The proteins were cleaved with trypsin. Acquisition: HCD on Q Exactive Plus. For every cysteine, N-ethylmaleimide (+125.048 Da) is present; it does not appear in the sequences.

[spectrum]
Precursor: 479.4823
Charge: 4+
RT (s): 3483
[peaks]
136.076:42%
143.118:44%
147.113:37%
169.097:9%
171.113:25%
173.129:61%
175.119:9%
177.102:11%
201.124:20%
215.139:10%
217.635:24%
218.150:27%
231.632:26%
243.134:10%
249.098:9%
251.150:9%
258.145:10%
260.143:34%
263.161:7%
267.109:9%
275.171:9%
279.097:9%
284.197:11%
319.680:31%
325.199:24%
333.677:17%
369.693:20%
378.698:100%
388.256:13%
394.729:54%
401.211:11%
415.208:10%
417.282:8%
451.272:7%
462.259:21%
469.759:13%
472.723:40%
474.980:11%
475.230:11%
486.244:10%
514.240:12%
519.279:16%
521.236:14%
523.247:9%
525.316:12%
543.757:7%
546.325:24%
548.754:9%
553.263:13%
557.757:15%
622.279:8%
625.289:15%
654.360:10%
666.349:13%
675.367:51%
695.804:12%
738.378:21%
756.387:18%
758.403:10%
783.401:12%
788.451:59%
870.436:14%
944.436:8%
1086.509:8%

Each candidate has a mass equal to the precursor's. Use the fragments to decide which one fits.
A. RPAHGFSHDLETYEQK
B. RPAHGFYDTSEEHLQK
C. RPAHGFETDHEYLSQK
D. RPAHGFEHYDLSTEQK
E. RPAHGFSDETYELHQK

B fits best.

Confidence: very strong
Annotated peaks:
m/z 147.113: y_1
m/z 275.171: y_2
m/z 388.256: y_3
m/z 525.316: y_4
m/z 263.161: y_4++
m/z 654.360: y_5
m/z 783.401: y_6
m/z 870.436: y_7
m/z 486.244: y_8++
m/z 1086.509: y_9
m/z 543.757: y_9++
m/z 625.289: y_10++
m/z 325.199: b_3
m/z 462.259: b_4
m/z 231.632: b_4++
m/z 519.279: b_5
m/z 260.143: b_5++
m/z 666.349: b_6
m/z 333.677: b_6++
m/z 415.208: b_7++
m/z 944.436: b_8
m/z 472.723: b_8++
m/z 523.247: b_9++
m/z 695.804: b_12++
m/z 258.145: y_2-NH3
m/z 514.240: b_9-H2O++
m/z 557.757: b_10-H2O++
m/z 622.279: b_11-H2O++
m/z 474.980: precursor-H2O++++
m/z 475.230: precursor-NH3++++
m/z 136.076: immonium Y
Probable co-eluting peptide: GLLEEAAKK (2+, m/z 479.78): b_2 171.113, b_3 284.197, y_4 417.282, y_5 546.325, y_6 675.367, y_7 788.451